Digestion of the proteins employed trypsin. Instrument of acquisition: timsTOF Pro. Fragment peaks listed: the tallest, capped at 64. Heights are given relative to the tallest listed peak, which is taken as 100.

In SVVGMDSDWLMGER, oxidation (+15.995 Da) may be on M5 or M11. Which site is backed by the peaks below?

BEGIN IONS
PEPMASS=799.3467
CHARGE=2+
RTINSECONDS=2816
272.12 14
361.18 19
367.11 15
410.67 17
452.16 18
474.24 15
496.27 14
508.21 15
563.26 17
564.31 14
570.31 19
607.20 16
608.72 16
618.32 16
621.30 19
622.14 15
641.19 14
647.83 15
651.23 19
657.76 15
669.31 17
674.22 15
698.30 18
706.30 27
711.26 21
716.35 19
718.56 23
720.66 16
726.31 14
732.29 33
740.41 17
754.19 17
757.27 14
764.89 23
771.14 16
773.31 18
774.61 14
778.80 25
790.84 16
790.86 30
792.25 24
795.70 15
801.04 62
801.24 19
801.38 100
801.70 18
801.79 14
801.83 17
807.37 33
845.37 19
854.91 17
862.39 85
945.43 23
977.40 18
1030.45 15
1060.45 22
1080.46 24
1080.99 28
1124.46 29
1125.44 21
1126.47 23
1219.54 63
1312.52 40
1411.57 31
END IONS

Site assignment: M11 (SVVGMDSDWLM[+15.9949]GER). M11, not M5, is consistent with y5+ at 621.30, y6+ at 807.37 and y9+ at 1124.46.

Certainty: 99%
Peak assignments:
361.18 → y3+
508.21 → y4+
621.30 → y5+
706.30 → y12++
773.31 → b8-H2O+
790.84 → p-NH3++
807.37 → y6+
945.43 → y8-CH4SO+
977.40 → b9+
1124.46 → y9+
1312.52 → y11+